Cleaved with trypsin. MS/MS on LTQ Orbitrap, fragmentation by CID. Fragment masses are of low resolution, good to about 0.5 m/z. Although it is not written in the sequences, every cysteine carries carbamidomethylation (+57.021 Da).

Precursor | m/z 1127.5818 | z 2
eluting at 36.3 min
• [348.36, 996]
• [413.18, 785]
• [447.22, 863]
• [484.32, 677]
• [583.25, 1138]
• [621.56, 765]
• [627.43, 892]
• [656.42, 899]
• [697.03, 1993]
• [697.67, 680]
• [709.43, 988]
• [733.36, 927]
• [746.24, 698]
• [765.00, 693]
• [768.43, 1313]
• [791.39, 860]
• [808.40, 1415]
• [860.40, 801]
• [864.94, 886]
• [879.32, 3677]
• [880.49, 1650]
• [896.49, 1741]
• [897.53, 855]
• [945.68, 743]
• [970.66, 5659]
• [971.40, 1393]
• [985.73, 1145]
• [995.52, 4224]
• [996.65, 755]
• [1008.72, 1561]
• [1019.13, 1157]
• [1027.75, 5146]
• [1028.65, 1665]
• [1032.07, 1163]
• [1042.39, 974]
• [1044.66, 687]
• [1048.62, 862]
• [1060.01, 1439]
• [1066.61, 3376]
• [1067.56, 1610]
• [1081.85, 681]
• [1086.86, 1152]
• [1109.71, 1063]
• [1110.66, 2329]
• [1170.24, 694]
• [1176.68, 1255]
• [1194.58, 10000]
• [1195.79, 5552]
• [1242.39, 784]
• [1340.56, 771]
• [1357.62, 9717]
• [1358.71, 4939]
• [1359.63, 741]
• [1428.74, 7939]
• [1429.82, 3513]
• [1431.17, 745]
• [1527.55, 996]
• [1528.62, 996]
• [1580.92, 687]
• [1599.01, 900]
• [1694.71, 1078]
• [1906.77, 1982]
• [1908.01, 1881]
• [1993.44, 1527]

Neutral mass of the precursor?
The value is 2253.149 Da, the product of (m/z − 1.00728) and 2.

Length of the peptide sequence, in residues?
Length: 23 residues.

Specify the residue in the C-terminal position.
Lysine (K).

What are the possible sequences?
SINPDEAVAYGAAVQAHIVSGGK 0.99

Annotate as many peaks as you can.
1194.58 (y13), 1357.62 (y14), 1428.74 (y15), 970.66 (y20(2+)), 1027.75 (y21(2+)), 995.52 (y10), 879.32 (b9-H2O), 1429.82 (y15 iso1), 1066.61 (y11), 896.49 (y9), 880.49 (b9-H2O iso1), 1067.56 (y11 iso1), 808.40 (b8-H2O), 768.43 (y8), 1176.68 (y13-H2O), 1694.71 (b17), 1042.39 (b10-H2O), 1599.01 (y17), 656.42 (b6), 864.94 (y18(2+)), 447.22 (y5), 1048.62 (y11-H2O), 1242.39 (b13-NH3), 1340.56 (b14-H2O), 996.65 (y10 iso1), 1580.92 (y17-H2O)

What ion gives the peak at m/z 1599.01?
Identity of m/z 1599.01: y17 - the last 17 residues (AVAYGAAVQAHIVSGGK), charge 1+.

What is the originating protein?
Heat shock 70 kDa protein, putative (Tb07.29K4.620, Q57VR7), residues 362 to 384.